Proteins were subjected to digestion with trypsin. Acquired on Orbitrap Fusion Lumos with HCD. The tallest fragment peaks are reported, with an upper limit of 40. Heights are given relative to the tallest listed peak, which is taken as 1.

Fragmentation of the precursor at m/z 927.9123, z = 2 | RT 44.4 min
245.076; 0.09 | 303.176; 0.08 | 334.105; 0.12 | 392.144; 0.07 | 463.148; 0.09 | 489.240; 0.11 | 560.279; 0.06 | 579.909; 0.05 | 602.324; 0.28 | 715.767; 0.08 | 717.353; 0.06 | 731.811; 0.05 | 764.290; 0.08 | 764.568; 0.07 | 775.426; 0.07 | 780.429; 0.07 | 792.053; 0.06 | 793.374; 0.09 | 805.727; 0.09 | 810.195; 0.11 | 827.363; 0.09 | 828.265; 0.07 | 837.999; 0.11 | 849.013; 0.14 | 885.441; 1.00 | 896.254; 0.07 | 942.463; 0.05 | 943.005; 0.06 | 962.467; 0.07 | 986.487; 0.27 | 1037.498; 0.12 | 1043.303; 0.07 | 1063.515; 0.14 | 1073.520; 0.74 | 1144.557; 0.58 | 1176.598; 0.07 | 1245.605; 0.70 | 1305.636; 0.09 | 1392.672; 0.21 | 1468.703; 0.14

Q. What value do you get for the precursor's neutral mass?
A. Computed: 1853.810 Da. Method: (m/z − 1.00728) × 2.

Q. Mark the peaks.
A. 885.44 = y9+; 1073.52 = y11+; 1245.61 = y13+; 1144.56 = y12+; 602.32 = y6+; 986.49 = y10+; 1392.67 = y14+; 334.11 = b3+; 489.24 = y5+; 245.08 = int(DE); 463.15 = b4+; 764.29 = b7-H2O+; 303.18 = y3+; 392.14 = int(DEF); 717.35 = y7+

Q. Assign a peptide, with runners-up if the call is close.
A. SMDEFTASTPADLGEAGR
How sure: 99%

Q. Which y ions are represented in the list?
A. y3, y5, y6, y7, y9, y10, y11, y12, y13 and y14.